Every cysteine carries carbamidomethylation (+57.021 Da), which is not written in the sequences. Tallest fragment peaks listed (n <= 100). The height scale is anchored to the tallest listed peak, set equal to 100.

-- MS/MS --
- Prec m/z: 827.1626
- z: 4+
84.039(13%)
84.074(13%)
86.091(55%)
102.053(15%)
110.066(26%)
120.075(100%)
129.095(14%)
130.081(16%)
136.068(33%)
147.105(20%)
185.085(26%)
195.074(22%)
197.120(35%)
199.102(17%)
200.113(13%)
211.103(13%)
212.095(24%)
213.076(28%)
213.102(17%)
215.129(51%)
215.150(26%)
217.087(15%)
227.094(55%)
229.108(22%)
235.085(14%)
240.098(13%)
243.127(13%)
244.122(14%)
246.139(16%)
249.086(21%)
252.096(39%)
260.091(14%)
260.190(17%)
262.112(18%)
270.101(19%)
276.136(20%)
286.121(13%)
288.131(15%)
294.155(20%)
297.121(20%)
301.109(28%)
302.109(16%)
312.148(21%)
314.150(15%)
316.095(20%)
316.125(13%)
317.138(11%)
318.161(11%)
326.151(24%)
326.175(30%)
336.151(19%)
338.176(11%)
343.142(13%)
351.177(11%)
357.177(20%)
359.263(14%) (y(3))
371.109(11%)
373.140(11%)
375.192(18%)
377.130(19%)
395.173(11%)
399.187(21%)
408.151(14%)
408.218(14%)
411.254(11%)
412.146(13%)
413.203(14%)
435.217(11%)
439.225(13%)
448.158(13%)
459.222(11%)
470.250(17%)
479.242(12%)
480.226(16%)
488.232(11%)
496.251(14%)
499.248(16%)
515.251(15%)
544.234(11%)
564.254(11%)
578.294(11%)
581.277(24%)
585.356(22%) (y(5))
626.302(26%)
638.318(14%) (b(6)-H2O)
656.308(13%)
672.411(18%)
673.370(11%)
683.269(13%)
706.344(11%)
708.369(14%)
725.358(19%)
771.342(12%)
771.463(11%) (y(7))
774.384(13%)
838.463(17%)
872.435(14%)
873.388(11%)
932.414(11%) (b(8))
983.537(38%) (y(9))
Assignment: EILDQGM(+15.99)ESDGFIFNLGHGVFPDVSPEVLK
Reliability: possible
Neutral mass: 3304.621 Da

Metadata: Sample: Bacillus subtilis. Recorded for this sample: extract: phosphopeptide enrichment. Protease for the digest: trypsin. Spectra from TripleTOF 5600.